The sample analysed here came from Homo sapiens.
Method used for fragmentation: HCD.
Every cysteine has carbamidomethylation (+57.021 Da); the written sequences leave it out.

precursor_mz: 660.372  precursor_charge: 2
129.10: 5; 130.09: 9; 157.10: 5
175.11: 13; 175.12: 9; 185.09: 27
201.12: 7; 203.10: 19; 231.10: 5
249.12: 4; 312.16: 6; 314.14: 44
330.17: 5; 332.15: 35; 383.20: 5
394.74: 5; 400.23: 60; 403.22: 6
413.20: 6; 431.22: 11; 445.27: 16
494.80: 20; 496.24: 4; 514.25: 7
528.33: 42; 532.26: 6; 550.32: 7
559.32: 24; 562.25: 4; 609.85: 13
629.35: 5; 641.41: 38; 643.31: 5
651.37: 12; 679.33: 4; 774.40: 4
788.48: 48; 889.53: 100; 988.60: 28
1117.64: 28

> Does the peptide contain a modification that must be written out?
No.

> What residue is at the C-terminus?
R, that is, arginine.

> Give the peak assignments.
y1 (175.12) | y3 (400.23) | y4 (528.33) | y5 (641.41) | y6 (788.48) | y6 2+ (394.74) | y7 (889.53) | y7 2+ (445.27) | y8 (988.60) | y8 2+ (494.80) | y9 (1117.64) | y9 2+ (559.32) | y10 2+ (609.85) | b2 (203.10) | b3 (332.15) | b4 (431.22) | b5 (532.26) | b6 (679.33) | y3-NH3 (383.20) | y9-H2O 2+ (550.32) | b2-H2O (185.09) | b3-H2O (314.14) | b4-H2O (413.20) | b5-H2O (514.25) | b7-H2O (774.40) | a2 (175.11) | a4 (403.22) | prec-H2O 2+ (651.37) | internal VT (201.12) | internal TE (231.10) | internal TF (249.12) | internal TEV-H2O (312.16) | internal TEV (330.17)

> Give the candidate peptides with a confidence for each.
TTEVTFLKPQR
How sure: very strong

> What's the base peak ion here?
m/z 889.53 is due to y7, that is, the last 7 residues (TFLKPQR), charge 1+.

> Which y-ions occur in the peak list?
y1, y3, y4, y5, y6, y7, y8, y9 and y10.

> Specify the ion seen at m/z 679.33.
Peak m/z 679.33 -> b6: the first 6 residues (TTEVTF), charge 1+.